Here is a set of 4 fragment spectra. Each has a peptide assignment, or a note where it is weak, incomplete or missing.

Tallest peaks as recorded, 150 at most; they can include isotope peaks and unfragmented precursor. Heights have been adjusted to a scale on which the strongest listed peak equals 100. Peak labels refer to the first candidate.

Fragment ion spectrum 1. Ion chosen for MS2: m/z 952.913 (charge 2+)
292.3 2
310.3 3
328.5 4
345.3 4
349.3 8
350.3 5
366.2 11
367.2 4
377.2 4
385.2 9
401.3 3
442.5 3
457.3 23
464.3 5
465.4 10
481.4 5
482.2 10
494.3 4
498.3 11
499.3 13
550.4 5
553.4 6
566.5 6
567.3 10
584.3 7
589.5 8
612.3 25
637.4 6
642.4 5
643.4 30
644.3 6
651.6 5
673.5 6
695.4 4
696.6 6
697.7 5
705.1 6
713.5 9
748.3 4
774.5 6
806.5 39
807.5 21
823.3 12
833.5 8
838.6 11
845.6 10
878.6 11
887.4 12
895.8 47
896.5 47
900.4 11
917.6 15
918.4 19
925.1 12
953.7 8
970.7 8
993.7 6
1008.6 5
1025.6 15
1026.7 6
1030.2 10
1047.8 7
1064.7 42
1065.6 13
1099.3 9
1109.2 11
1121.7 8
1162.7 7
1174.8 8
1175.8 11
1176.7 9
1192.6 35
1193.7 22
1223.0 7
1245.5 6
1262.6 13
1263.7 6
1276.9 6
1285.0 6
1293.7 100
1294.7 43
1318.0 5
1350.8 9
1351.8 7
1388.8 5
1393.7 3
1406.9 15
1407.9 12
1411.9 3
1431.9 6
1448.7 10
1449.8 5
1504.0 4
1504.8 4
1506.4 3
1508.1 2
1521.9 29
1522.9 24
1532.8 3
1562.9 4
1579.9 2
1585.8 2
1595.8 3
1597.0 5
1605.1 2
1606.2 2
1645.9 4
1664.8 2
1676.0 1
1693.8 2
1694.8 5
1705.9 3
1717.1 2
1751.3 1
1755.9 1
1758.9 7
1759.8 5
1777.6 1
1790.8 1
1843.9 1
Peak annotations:
y2-H2O 292.3
y2 310.3
b3-H2O 366.2
y3 457.3
b4-H2O 481.4
b4-NH3 482.2
b4 499.3
a5 584.3
b5 612.3
y5 643.4
y5 iso1 644.3
b6-H2O 695.4
b6 713.5
y6 806.5
y6 iso1 807.5
y13-H2O^2 838.6
y14^2 895.8
y7-H2O 917.6
b8 970.7
y8 1064.7
y8 iso1 1065.6
y9 1192.6
y9 iso1 1193.7
b10 1262.6
b10 iso1 1263.7
y10 1293.7
y10 iso1 1294.7
y11-H2O 1388.8
y11 1406.9
y11 iso1 1407.9
b12 1448.7
b12 iso1 1449.8
y12 1521.9
y12 iso1 1522.9
b13 1595.8
y13 1693.8
b14 1758.9
b14 iso1 1759.8
Best candidate: NPD[+57.0215]DITQEEYGEFYK (likely, 65%); else NPDD[+57.0215]ITQEEYGEFYK (unlikely, 5%); else something unlisted (unlikely, 30%)
Too few site-determining ions to place the modification firmly.

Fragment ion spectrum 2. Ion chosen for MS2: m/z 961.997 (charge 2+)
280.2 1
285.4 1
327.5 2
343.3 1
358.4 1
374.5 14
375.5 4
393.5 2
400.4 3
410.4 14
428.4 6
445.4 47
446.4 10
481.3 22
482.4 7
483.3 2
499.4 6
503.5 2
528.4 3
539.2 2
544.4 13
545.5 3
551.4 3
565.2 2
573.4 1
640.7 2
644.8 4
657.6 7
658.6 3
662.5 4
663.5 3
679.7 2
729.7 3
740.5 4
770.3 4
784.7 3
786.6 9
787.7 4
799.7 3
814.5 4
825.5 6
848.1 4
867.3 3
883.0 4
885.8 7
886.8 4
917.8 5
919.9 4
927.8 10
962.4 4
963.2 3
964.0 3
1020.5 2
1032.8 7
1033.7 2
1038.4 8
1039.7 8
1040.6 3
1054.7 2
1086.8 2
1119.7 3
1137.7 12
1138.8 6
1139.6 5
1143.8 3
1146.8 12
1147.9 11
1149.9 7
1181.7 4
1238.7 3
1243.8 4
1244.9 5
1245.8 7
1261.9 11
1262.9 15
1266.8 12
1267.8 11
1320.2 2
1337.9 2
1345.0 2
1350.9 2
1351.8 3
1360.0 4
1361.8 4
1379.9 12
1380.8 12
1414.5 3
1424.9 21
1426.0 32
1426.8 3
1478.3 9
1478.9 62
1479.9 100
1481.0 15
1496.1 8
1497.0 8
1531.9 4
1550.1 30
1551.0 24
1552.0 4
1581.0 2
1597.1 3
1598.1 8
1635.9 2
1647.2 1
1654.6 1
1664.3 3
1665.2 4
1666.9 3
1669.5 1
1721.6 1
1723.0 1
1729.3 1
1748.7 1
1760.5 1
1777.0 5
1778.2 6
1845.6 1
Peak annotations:
b3 327.5
y3 374.5
y3 iso1 375.5
a4 400.4
b4-H2O 410.4
y4 445.4
y4 iso1 446.4
b5-H2O 481.3
b5 499.4
y5 544.4
y5 iso1 545.5
y6-NH3 640.7
y6 657.6
y6 iso1 658.6
b6 662.5
y7 786.6
y7 iso1 787.7
y8 885.8
y8 iso1 886.8
b9-H2O 1020.5
y9 1032.8
y9 iso1 1033.7
b9 1038.4
b10-H2O 1119.7
b10 1137.7
b10 iso1 1138.8
y10 1146.8
y10 iso1 1147.9
a11 1238.7
y11-H2O 1243.8
y11-NH3 1244.9
y11 1261.9
b11 1266.8
b11 iso1 1267.8
a12 1351.8
b12-H2O 1361.8
b12 1379.9
b12 iso1 1380.8
y12 1424.9
b13 1478.9
y13 1496.1
y13 iso1 1497.0
b14-H2O 1531.9
b14 1550.1
b14 iso1 1551.0
y14 1597.1
b16 1777.0
b16 iso1 1778.2
Best candidate: [+27.9949]-NLATAYDNFVELVANLK (probable, 90%)
Modifications: formylation on the N-terminus | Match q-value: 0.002

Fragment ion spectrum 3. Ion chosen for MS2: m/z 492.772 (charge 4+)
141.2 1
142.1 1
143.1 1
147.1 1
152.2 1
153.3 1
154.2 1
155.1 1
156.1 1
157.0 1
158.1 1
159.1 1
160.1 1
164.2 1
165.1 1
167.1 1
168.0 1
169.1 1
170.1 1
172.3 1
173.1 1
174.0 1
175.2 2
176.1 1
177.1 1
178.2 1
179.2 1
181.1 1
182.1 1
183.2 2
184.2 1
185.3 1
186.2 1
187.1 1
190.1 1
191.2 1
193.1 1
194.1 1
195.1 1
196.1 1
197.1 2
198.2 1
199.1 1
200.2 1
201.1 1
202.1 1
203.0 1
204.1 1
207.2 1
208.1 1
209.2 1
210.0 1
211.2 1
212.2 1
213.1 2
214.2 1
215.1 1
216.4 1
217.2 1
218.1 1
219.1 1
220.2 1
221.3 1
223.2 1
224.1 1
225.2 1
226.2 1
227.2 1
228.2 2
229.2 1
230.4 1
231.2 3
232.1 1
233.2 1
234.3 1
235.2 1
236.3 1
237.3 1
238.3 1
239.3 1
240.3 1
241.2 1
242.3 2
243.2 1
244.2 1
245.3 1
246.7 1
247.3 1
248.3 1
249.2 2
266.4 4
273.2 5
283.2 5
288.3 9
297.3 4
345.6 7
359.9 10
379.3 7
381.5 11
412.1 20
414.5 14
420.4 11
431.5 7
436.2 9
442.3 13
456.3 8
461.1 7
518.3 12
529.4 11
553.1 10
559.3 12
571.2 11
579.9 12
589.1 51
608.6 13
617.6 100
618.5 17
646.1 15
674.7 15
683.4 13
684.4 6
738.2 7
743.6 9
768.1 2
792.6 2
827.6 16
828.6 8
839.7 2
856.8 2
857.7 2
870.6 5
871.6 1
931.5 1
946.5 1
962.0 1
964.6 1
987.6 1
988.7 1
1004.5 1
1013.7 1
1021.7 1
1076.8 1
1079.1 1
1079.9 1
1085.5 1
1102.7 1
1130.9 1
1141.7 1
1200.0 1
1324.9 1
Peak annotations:
y1 175.2
b2 266.4
b4^2 283.2
y2 288.3
b3 379.3
b9^3 381.5
y7^2 414.5
y4 518.3
b9^2 571.2
y10-H2O^2 579.9
y10^2 589.1
y5 617.6
y5 iso1 618.5
y11^2 646.1
y7 827.6
y7 iso1 828.6
Best candidate: KHLE[+57.0215]INPDHPIVETLR (possible, 40%); else [+57.0215]-KHLEINPDHPIVETLR (unlikely, 15%); else KH[+57.0215]LEINPDHPIVETLR (unlikely, 10%); else something unlisted (unlikely, 35%)
Too few site-determining ions to place the modification firmly.

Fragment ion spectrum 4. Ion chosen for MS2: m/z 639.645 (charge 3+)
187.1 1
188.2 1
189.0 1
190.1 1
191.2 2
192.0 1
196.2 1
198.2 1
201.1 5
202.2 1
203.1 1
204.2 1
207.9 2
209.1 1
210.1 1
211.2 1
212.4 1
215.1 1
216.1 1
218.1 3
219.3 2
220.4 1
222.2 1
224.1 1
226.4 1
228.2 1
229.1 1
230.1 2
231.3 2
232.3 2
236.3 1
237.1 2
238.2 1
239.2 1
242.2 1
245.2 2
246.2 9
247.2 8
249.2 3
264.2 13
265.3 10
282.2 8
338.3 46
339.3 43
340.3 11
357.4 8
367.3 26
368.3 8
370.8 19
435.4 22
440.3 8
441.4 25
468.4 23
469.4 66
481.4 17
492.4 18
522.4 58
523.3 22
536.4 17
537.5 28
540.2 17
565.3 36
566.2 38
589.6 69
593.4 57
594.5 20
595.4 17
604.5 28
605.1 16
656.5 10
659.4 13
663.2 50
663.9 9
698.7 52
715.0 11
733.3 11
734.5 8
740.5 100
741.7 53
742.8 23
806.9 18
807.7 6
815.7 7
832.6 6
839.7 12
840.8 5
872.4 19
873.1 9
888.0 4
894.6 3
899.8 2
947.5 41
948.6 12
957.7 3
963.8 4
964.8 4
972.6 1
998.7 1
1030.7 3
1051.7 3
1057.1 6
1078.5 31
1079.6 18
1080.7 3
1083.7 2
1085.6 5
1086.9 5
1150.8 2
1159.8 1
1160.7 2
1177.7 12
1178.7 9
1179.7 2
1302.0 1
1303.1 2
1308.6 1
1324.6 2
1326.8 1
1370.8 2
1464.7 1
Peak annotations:
b6^2 367.3
y6^2 370.8
y3 435.4
y4 522.4
y4 iso1 523.3
b9^2 540.2
b10^2 589.6
y5 593.4
y5 iso1 594.5
b11^2 663.2
b12^2 698.7
y6 740.5
y6 iso1 741.7
b14^2 815.7
b7 832.6
y7 839.7
y7 iso1 840.8
b15^2 872.4
b8 947.5
b8 iso1 948.6
b9 1078.5
b9 iso1 1079.6
y9 1085.6
b10 1177.7
b10 iso1 1178.7
Best candidate: FGVEQD[+57.0215]VDMVFASFIR (possible, 60%); else FGVE[+57.0215]QDVDMVFASFIR (unlikely, 10%); else [+57.0215]-FGVEQDVDMVFASFIR (unlikely, 5%); else something unlisted (unlikely, 25%)
Too few site-determining ions to place the modification firmly.

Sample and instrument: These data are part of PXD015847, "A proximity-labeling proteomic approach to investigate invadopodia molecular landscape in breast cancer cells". The sample comes from Homo sapiens. Proteolysis was carried out with trypsin. Instrument used: LTQ Orbitrap Velos. Fragment tolerance: 0.5 m/z.